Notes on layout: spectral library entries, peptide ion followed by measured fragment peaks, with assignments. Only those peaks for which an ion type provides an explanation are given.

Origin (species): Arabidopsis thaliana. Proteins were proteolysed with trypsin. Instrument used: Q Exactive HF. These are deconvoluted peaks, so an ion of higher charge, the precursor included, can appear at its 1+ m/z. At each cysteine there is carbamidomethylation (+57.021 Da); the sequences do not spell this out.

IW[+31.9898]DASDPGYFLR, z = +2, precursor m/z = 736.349
120.08 : 16 imm. F, 136.08 : 15 imm. Y, 175.12 : 12 y(1), 288.20 : 3 y(2)
332.16 : 14 b(2), 429.18 : 5 b(3)-H2O, 435.27 : 7 y(3), 447.19 : 16 b(3)
752.41 : 100 y(6), 867.44 : 8 y(7), 954.46 : 11 y(8), 1140.53 : 30 y(10)
1358.60 : 9 y(11)
Confidence: good

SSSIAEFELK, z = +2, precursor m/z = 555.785
84.05 : 6 imm. E-H2O, 84.08 : 14 imm. K-NH3, 86.10 : 65 imm. L/I, 102.06 : 11 imm. E
120.08 : 29 imm. F, 129.10 : 19 y(1)-H2O, 130.09 : 12 y(1)-NH3, 147.08 : 39 a(2)
147.11 : 21 y(1), 157.06 : 11 b(2)-H2O, 173.13 : 36 internal SI-CO, 175.07 : 30 b(2)
183.11 : 6 internal SI-H2O, 185.13 : 5 internal IA, 201.09 : 5 internal AE, 201.12 : 23 internal SI
244.09 : 46 b(3)-H2O, 260.20 : 18 y(2), 262.10 : 13 b(3), 277.12 : 6 internal EF
348.16 : 5 internal AEF, 357.18 : 9 b(4)-H2O, 371.23 : 3 y(3)-H2O, 389.24 : 6 y(3)
406.16 : 3 internal EFE, 477.20 : 7 internal AEFE, 536.31 : 14 y(4), 546.78 : 3 p-H2O^2+
647.33 : 2 y(5)-H2O, 665.35 : 24 y(5), 736.39 : 100 y(6), 849.47 : 21 y(7)
936.51 : 31 y(8)
Confidence: firm

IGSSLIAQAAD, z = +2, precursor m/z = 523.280
84.05 : 14 imm. Q-NH3, 86.10 : 100 imm. L/I, 88.04 : 8 imm. D, 101.07 : 20 imm. Q
115.09 : 12 internal AA-CO, 116.03 : 8 y(1)-H2O, 134.04 : 71 y(1), 143.08 : 44 internal AA
143.12 : 6 a(2), 171.11 : 14 b(2), 185.13 : 6 internal IA, 187.07 : 7 y(2)-H2O
200.10 : 69 internal AQ, 201.12 : 8 internal SL, 205.08 : 70 y(2), 227.18 : 7 internal LI
271.14 : 43 internal AQA, 276.12 : 21 y(3), 327.17 : 20 b(4)-H2O, 342.18 : 21 internal AQAA
345.18 : 23 b(4), 386.16 : 9 y(4)-H2O, 404.18 : 7 y(4), 430.27 : 17 a(5)
440.25 : 24 b(5)-H2O, 458.26 : 39 b(5), 475.21 : 11 y(5), 543.35 : 10 a(6)
553.33 : 9 b(6)-H2O, 571.34 : 20 b(6), 614.39 : 6 a(7), 624.36 : 6 b(7)-H2O
642.38 : 29 b(7), 770.44 : 40 b(8), 823.46 : 6 b(9)-H2O, 841.47 : 9 b(9)
Confidence: firm